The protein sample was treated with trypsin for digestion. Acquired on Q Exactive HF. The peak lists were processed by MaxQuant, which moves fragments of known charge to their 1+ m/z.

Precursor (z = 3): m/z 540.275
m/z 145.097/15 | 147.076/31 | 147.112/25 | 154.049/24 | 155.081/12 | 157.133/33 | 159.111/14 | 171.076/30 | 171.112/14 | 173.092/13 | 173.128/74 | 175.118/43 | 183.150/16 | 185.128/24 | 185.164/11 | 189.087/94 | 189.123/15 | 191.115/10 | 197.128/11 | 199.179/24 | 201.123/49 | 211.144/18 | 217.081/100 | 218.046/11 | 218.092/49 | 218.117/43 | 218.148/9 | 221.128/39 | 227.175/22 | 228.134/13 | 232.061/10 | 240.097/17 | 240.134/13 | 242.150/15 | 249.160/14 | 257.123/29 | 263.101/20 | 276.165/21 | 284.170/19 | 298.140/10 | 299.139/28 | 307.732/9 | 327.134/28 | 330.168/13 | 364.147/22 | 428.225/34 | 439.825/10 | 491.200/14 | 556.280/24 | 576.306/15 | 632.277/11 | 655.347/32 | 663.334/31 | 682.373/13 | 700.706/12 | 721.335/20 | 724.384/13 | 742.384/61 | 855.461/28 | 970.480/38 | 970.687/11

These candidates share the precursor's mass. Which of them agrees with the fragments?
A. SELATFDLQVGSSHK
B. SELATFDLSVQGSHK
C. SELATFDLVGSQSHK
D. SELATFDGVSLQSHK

It's B: SELATFDLSVQGSHK.

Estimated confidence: almost certain
Ions assigned:
y1: 147.112
y2: 284.170
y4: 428.225
y5: 556.280
y6: 655.347
y7: 742.384
y8: 855.461
y9: 970.480
b2: 217.081
b3: 330.168
a2: 189.087
int. TFD: 364.147